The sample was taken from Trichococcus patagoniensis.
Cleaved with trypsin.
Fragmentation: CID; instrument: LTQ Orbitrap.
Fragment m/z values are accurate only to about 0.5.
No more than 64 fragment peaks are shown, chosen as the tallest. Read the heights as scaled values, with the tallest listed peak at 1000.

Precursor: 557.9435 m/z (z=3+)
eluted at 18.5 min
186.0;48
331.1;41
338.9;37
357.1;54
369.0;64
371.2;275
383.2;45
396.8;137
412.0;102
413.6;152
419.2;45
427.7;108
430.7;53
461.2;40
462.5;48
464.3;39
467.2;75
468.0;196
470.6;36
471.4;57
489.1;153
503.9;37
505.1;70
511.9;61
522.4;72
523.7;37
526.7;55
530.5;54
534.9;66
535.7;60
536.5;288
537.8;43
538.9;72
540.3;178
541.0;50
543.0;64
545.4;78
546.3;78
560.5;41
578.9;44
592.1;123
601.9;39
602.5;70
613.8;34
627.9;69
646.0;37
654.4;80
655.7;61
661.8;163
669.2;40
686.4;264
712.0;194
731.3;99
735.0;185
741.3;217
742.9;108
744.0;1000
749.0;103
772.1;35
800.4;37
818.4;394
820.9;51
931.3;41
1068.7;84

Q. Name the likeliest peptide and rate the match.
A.
* GKDGM(ox)VHISELANER 99%

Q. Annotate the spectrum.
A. 186.0: b2+ | 371.2: b7++ | 427.7: b8++ | 489.1: y4+ | 534.9: y9++ | 535.7: b10++ | 592.1: b11++ | 627.9: b12++ | 686.4: y12++ | 731.3: y6+ | 735.0: y13-H2O++ | 741.3: b7+ | 744.0: y13++ | 800.4: y7-H2O+ | 818.4: y7+

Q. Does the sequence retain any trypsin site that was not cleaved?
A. Yes: after K2 (1 in all).